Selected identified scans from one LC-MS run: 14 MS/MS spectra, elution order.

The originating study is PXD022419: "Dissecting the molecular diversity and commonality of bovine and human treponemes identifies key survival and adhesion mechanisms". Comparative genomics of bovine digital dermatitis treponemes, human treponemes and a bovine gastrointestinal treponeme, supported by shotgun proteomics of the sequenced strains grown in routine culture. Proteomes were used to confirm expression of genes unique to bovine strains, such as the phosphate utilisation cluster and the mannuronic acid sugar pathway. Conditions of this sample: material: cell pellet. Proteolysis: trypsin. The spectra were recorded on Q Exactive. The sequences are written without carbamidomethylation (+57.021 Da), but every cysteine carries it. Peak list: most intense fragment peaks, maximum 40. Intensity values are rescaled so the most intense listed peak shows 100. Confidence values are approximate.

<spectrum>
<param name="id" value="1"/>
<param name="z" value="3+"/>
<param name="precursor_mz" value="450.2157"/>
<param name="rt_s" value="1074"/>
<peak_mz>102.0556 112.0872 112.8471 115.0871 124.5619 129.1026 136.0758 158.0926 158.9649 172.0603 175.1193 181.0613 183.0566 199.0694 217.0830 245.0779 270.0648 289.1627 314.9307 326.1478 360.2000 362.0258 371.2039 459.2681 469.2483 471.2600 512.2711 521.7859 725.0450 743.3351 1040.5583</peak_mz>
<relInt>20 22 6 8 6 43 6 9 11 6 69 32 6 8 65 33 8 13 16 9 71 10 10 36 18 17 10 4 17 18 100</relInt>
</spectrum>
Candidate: DEVRDQM(+15.99)VANR
How sure: near certain
Theoretical neutral mass: 1347.6201 Da
Explained intensity: 66%
Order not fixed by the main ion series: D1-E2, V3-Q6
Peak annotations: {"imm(E)": 102.0556, "imm(R-NH3)": 112.0872, "y1-NH3": 158.0926, "y1": 175.1193, "a2": 217.0830, "b2": 245.0779, "y2": 289.1627, "y3": 360.2000, "int(VRD)": 371.2039, "y4": 459.2681, "b6": 743.3351, "y9-CH4SO": 1040.5583}

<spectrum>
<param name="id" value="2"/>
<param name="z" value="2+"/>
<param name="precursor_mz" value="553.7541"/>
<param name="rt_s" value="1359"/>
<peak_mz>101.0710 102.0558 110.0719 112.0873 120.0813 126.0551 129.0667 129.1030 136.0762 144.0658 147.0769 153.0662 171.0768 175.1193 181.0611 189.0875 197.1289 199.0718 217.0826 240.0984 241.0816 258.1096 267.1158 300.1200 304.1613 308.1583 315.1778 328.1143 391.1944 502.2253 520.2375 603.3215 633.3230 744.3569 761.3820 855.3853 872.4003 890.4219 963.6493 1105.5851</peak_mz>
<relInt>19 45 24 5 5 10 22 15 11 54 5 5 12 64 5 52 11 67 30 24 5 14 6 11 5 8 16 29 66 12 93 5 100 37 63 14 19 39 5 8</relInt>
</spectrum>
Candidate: DTEQIESER
How sure: near certain
Theoretical neutral mass: 1105.4887 Da
Explained intensity: 74%
Order not fixed by the main ion series: D1-T2
Peak annotations: {"imm(Q)": 101.0710, "imm(E)": 102.0558, "imm(R-NH3)": 112.0873, "y1": 175.1193, "a2": 189.0875, "b2-H2O": 199.0718, "b2": 217.0826, "int(EQ-H2O)": 240.0984, "int(EQ)": 258.1096, "y2": 304.1613, "y5-H2O^2+": 308.1583, "b3-H2O": 328.1143, "y3": 391.1944, "y4-H2O": 502.2253, "y4": 520.2375, "y5": 633.3230, "y6-NH3": 744.3569, "y6": 761.3820, "y7": 890.4219}

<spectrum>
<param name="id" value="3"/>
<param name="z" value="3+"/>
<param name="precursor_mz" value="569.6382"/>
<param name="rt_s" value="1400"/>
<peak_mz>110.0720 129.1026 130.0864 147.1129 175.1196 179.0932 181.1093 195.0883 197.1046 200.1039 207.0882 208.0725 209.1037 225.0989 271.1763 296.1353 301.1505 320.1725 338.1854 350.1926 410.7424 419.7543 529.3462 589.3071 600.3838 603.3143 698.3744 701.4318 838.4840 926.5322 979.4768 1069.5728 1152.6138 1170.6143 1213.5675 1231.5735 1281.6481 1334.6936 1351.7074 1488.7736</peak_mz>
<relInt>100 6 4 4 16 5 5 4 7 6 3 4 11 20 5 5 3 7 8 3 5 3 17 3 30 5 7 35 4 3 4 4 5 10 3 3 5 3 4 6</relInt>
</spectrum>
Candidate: ISHAQTGSSHTAGAILR
How sure: near certain
Theoretical neutral mass: 1705.8860 Da
Explained intensity: 84%
Order not fixed by the main ion series: I1-H3, A4-Q5, G7-S9, G13-L16
Peak annotations: {"imm(H)": 110.0720, "y1": 175.1196, "int(HA-CO)": 181.1093, "int(SH-CO)": 197.1046, "int(AQ)": 200.1039, "int(SH-H2O)": 207.0882, "int(HA)": 209.1037, "int(SH)": 225.0989, "y2-NH3": 271.1763, "int(SHA)": 296.1353, "int(AQT)": 301.1505, "b3-H2O": 320.1725, "b3": 338.1854, "y8-H2O^2+": 410.7424, "y8^2+": 419.7543, "y5": 529.3462, "y6": 600.3838, "y7": 701.4318, "y8": 838.4840, "y11": 1069.5728, "y12-H2O": 1152.6138, "y12": 1170.6143, "y13-NH3": 1281.6481, "y14-H2O": 1351.7074, "y15-H2O": 1488.7736}

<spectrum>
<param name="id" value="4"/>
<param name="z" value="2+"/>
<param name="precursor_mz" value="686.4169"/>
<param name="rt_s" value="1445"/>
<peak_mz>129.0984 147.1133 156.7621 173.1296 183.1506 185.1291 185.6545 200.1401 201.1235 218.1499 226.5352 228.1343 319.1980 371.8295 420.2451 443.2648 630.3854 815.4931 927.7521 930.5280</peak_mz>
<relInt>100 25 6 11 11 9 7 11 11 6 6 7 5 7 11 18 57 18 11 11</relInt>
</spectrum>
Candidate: KLTVDGKPITTAK
How sure: near certain
Theoretical neutral mass: 1370.8133 Da
Explained intensity: 45%
Order not fixed by the main ion series: K1-V4, G6-K7, P8-I9
Peak annotations: {"y1": 147.1133, "y2-H2O": 200.1401, "y2-NH3": 201.1235, "y2": 218.1499, "y3": 319.1980, "y4": 420.2451, "y6": 630.3854, "y8": 815.4931, "y9": 930.5280}

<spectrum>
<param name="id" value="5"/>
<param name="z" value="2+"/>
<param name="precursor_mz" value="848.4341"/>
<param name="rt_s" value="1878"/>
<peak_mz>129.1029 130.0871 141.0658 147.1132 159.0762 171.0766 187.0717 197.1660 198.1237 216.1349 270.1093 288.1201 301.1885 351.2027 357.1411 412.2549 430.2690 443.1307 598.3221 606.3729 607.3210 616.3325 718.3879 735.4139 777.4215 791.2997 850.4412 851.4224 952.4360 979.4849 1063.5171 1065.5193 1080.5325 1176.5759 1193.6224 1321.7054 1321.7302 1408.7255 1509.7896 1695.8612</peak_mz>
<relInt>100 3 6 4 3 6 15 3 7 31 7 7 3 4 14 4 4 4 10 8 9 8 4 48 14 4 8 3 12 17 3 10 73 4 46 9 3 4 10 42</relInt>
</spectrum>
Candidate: ADTSKLTEDERVGFK
How sure: near certain
Theoretical neutral mass: 1694.8475 Da
Explained intensity: 84%
Order not fixed by the main ion series: A1-D2, R11-V12, G13-F14
Peak annotations: {"y1-H2O": 129.1029, "y1-NH3": 130.0871, "y1": 147.1132, "a2": 159.0762, "b2": 187.0717, "int(SK-H2O)": 198.1237, "int(SK)": 216.1349, "b3-H2O": 270.1093, "b3": 288.1201, "y3": 351.2027, "b4-H2O": 357.1411, "int(TSKL)": 430.2690, "b6-H2O": 598.3221, "y5": 606.3729, "b6": 616.3325, "y6-NH3": 718.3879, "y6": 735.4139, "y7": 850.4412, "y8": 979.4849, "y9-NH3": 1063.5171, "y9": 1080.5325, "y10": 1193.6224, "y11": 1321.7054, "y13": 1509.7896, "prec": 1695.8612}

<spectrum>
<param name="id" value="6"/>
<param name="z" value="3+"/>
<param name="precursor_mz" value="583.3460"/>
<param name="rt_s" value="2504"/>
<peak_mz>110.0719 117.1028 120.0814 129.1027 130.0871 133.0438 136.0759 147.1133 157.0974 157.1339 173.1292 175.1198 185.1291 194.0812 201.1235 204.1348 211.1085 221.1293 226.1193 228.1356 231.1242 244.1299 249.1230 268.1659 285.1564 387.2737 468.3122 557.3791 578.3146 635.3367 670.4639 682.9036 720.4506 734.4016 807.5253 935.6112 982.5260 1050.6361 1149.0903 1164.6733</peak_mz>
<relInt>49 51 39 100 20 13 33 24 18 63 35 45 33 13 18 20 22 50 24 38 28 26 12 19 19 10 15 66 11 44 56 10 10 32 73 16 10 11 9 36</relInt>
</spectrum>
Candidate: VQGVSINDKHIGIIVR
How sure: near certain
Theoretical neutral mass: 1747.0105 Da
Explained intensity: 42%
Order not fixed by the main ion series: V1-Q2, S5-I6, G12-I13, I14-V15
Peak annotations: {"imm(H)": 110.0719, "y1": 175.1198, "b2-NH3": 211.1085, "int(GVS-H2O)": 226.1193, "b2": 228.1356, "int(GVS)": 244.1299, "b3": 285.1564, "y3": 387.2737, "y8^2+": 468.3122, "y5": 557.3791, "y6": 670.4639, "y12^2+": 682.9036, "y7": 807.5253, "y8": 935.6112, "y9": 1050.6361, "y10": 1164.6733}
Probably co-isolated: AITFVGSTSVGK (2+, m/z 583.83): y1 147.1133, b2 185.1291, y2 204.1348, y6 578.3146, y7 635.3367, y8 734.4016, y10 982.5260

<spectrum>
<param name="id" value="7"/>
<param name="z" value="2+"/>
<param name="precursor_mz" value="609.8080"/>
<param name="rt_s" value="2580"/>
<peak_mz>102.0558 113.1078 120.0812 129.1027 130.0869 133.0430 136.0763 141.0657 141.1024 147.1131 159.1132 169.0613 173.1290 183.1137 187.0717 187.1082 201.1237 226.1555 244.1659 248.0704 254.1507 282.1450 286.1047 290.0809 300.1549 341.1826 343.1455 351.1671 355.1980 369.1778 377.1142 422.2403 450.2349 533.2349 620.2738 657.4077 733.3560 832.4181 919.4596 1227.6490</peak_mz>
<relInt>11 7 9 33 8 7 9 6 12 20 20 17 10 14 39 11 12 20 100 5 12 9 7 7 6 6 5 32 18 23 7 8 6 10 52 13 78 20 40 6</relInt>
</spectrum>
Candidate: EGLSVLSCEPK
How sure: near certain
Theoretical neutral mass: 1217.5962 Da
Explained intensity: 81%
Order not fixed by the main ion series: E1-G2, C8-E9
Peak annotations: {"a1": 102.0558, "y1-H2O": 129.1027, "y1-NH3": 130.0869, "imm(C(cam))": 133.0430, "y1": 147.1131, "int(SV-CO)": 159.1132, "b2-H2O": 169.0613, "int(LS-CO)": 173.1290, "int(LS-H2O)": 183.1137, "b2": 187.0717, "int(SV)": 187.1082, "int(LS)": 201.1237, "y2-H2O": 226.1555, "y2": 244.1659, "int(SC)": 248.0704, "b3-H2O": 282.1450, "int(CE)": 290.0809, "b3": 300.1549, "y3-H2O": 355.1980, "b4-H2O": 369.1778, "int(SCE)": 377.1142, "y4": 533.2349, "y5": 620.2738, "y6": 733.3560, "y7": 832.4181, "y8": 919.4596}

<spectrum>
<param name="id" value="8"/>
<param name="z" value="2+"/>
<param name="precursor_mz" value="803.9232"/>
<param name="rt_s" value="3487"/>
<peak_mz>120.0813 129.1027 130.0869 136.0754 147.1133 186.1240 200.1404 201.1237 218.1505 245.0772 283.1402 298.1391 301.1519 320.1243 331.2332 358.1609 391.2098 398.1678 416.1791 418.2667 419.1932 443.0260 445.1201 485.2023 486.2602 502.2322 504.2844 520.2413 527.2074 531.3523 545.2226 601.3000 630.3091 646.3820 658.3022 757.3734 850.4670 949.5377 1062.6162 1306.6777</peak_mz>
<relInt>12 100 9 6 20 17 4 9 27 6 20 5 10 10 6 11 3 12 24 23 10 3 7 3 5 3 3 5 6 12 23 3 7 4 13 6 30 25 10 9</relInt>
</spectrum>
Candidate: DGKDEIVGFDISIAK
How sure: near certain
Theoretical neutral mass: 1605.8250 Da
Explained intensity: 92%
Order not fixed by the main ion series: D1-K3, G8-F9
Peak annotations: {"imm(F)": 120.0813, "y1-H2O": 129.1027, "y1-NH3": 130.0869, "y1": 147.1133, "int(GK)": 186.1240, "y2-H2O": 200.1404, "y2-NH3": 201.1237, "y2": 218.1505, "int(DE)": 245.0772, "b3-H2O": 283.1402, "b3": 301.1519, "int(GFD)": 320.1243, "y3": 331.2332, "int(DEI)": 358.1609, "b4-H2O": 398.1678, "b4": 416.1791, "y4": 418.2667, "int(VGFD)": 419.1932, "int(KDEI)": 486.2602, "b5-H2O": 527.2074, "y5": 531.3523, "b5": 545.2226, "a6": 630.3091, "y6": 646.3820, "b6": 658.3022, "b7": 757.3734, "y8": 850.4670, "y9": 949.5377, "y10": 1062.6162, "y12": 1306.6777}

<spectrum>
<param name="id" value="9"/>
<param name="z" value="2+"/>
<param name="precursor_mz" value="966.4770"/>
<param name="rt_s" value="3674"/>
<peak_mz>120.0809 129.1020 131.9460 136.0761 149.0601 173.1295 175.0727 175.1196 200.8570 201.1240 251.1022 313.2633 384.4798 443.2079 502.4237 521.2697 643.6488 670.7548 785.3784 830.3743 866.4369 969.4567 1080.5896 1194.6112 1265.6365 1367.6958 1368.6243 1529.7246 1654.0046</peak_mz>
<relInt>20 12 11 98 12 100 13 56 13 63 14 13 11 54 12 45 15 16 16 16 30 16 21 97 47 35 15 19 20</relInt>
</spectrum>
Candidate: SISDYTANLTMTIGTTSR
How sure: very likely
Theoretical neutral mass: 1930.9306 Da
Explained intensity: 61%
Order not fixed by the main ion series: S1-I2, S3-T6, L9-T10, M11-I13, G14-S17
Peak annotations: {"imm(Y)": 136.0761, "a2": 173.1295, "y1": 175.1196, "b2": 201.1240, "y5": 521.2697, "y8": 866.4369, "y10": 1080.5896, "y11": 1194.6112, "y12": 1265.6365}

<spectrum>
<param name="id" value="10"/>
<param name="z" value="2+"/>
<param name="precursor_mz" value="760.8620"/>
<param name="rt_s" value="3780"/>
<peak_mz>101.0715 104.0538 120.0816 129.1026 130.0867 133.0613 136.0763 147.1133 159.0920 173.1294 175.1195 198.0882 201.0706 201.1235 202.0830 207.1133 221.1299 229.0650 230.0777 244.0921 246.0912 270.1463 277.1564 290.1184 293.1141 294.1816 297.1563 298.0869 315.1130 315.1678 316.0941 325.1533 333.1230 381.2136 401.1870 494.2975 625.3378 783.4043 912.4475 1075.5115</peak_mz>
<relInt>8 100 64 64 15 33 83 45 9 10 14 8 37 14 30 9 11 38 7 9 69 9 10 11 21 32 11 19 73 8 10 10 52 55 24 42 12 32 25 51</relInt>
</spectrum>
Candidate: MNSLYESAMLSFK
How sure: near certain
Theoretical neutral mass: 1519.7051 Da
Explained intensity: 83%
Order not fixed by the main ion series: M1-N2, S7-A8
Peak annotations: {"imm(M)": 104.0538, "imm(F)": 120.0816, "y1-H2O": 129.1026, "y1-NH3": 130.0867, "imm(Y)": 136.0763, "y1": 147.1133, "int(SL-CO)": 173.1294, "int(SL)": 201.1235, "int(NS)": 202.0830, "b2-NH3": 229.0650, "b2": 246.0912, "y2-NH3": 277.1564, "int(SAM)": 290.1184, "int(YE)": 293.1141, "y2": 294.1816, "int(NSL-H2O)": 297.1563, "b3-H2O": 315.1130, "int(NSL)": 315.1678, "b3-NH3": 316.0941, "b3": 333.1230, "y3": 381.2136, "y4": 494.2975, "y5": 625.3378, "y7": 783.4043, "y8": 912.4475, "y9": 1075.5115}

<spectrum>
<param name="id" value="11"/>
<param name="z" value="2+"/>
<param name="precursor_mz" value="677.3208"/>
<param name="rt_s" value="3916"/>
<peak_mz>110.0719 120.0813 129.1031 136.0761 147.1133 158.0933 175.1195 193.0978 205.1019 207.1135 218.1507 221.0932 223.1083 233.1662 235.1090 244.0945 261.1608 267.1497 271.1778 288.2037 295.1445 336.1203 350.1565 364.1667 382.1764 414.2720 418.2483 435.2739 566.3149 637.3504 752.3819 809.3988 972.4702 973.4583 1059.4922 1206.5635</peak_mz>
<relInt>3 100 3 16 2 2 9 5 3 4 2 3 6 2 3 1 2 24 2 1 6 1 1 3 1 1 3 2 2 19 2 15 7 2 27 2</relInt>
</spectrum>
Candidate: FFSYGDAMFIR
How sure: near certain
Theoretical neutral mass: 1352.6223 Da
Explained intensity: 92%
Order not fixed by the main ion series: none
Peak annotations: {"imm(F)": 120.0813, "imm(Y)": 136.0761, "y1-NH3": 158.0933, "y1": 175.1195, "int(YG-CO)": 193.0978, "int(FS-CO)": 207.1135, "int(YG)": 221.0932, "int(FI-CO)": 233.1662, "int(FS)": 235.1090, "int(GDA)": 244.0945, "int(FI)": 261.1608, "a2": 267.1497, "y2-NH3": 271.1778, "y2": 288.2037, "b2": 295.1445, "int(YGD)": 336.1203, "int(AMF)": 350.1565, "b3-H2O": 364.1667, "b3": 382.1764, "y3-NH3": 418.2483, "y3": 435.2739, "y4": 566.3149, "y5": 637.3504, "y6": 752.3819, "y7": 809.3988, "y8": 972.4702, "y9": 1059.4922, "y10": 1206.5635}

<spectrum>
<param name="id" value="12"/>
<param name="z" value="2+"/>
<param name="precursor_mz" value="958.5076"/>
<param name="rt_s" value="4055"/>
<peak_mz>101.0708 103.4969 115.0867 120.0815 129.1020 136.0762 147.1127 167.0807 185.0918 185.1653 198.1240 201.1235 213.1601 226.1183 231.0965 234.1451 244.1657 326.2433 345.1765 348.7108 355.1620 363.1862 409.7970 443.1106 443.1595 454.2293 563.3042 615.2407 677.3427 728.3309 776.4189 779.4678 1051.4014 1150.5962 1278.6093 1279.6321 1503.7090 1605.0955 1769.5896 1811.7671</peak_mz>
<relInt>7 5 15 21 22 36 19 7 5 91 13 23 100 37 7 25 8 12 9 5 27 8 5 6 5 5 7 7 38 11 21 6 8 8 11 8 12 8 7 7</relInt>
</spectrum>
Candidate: IVLSPQEMELVNSIESK
How sure: near certain
Theoretical neutral mass: 1914.9972 Da
Explained intensity: 73%
Order not fixed by the main ion series: I1-V2, S4-Q6, E7-L10, S13-I14
Peak annotations: {"imm(Q)": 101.0708, "y1-H2O": 129.1020, "y1": 147.1127, "int(SP-H2O)": 167.0807, "int(SP)": 185.0918, "a2": 185.1653, "int(PQ-CO)": 198.1240, "int(LS)": 201.1235, "b2": 213.1601, "int(PQ)": 226.1183, "y2": 234.1451, "b3": 326.2433, "y3-H2O": 345.1765, "int(PQE)": 355.1620, "y3": 363.1862, "y5": 563.3042, "int(PQEME)": 615.2407, "y6": 677.3427, "int(PQEMEL)": 728.3309, "y7": 776.4189, "y11": 1278.6093}

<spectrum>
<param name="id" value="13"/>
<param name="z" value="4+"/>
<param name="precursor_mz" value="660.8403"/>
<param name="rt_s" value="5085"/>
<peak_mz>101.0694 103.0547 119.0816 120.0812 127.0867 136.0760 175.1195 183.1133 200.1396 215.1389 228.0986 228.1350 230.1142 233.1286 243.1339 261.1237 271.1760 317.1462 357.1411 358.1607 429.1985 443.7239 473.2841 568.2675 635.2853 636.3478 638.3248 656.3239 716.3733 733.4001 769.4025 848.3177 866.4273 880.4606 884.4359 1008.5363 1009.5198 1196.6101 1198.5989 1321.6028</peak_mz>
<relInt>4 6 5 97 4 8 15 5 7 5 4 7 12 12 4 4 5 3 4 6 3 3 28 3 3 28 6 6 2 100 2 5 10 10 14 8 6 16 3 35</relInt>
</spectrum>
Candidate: QVLEDALDFALTQSTGAFPYGAGIR
How sure: very likely
Theoretical neutral mass: 2639.3231 Da
Explained intensity: 80%
Order not fixed by the main ion series: Q1-V2, L3-A6, L7-D8, F9-Q13, S14-T15, G16-F18, G21-I24
Peak annotations: {"a1": 101.0694, "imm(F)": 120.0812, "imm(Y)": 136.0760, "y1": 175.1195, "a2": 200.1396, "int(LT)": 215.1389, "b2": 228.1350, "int(TQ)": 230.1142, "int(PY-CO)": 233.1286, "int(LE)": 243.1339, "int(PY)": 261.1237, "y2-NH3": 271.1760, "int(TQS)": 317.1462, "int(LED)": 358.1607, "int(LEDA)": 429.1985, "y5": 473.2841, "b5-NH3": 568.2675, "y6": 636.3478, "b6": 656.3239, "y7-NH3": 716.3733, "y7": 733.4001, "b8-H2O": 866.4273, "b8": 884.4359, "y10": 1008.5363, "y12": 1196.6101, "b11-NH3": 1198.5989}

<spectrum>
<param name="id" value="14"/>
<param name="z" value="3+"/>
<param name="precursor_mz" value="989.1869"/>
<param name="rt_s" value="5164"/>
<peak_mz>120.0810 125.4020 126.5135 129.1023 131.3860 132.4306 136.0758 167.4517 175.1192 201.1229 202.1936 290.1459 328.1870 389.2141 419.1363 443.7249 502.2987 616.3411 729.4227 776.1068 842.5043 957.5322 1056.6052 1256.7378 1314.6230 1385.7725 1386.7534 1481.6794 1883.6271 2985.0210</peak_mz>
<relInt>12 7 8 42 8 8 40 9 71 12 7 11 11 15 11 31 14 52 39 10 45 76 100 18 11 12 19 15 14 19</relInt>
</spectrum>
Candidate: KLSTLSSEDYTAAGGVESIVDILNLVDR
How sure: very likely
Theoretical neutral mass: 2964.5292 Da
Explained intensity: 67%
Order not fixed by the main ion series: K1-V16, E17-I19
Peak annotations: {"imm(Y)": 136.0758, "y1": 175.1192, "int(LS)": 201.1229, "y2": 290.1459, "int(IVD)": 328.1870, "y3": 389.2141, "y4": 502.2987, "y5": 616.3411, "y6": 729.4227, "y7": 842.5043, "y8": 957.5322, "y9": 1056.6052, "y12": 1385.7725}